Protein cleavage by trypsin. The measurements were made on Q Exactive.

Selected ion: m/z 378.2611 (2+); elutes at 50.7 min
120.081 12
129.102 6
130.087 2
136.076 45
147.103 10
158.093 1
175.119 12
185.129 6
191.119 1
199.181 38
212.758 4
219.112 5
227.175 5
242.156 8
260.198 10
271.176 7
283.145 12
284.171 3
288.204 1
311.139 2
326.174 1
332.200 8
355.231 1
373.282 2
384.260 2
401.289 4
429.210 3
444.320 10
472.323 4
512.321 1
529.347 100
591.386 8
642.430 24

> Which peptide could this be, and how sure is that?
1. LLGALLR: 99%

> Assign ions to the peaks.
175.119 is y1; 288.204 is y2; 401.289 is y3; 472.323 is y4; 529.347 is y5; 642.430 is y6; 227.175 is b2; 355.231 is b4; 158.093 is y1-NH3; 271.176 is y2-NH3; 384.260 is y3-NH3; 512.321 is y5-NH3; 199.181 is a2; 185.129 is int AL

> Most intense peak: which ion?
Peak at m/z 529.347, assigned y5: the last 5 residues (GALLR), charge 1+.

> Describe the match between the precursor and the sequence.
theoretical_mz=378.2605; error=+1.5 ppm.

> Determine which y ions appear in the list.
y1, y2, y3, y4, y5 and y6.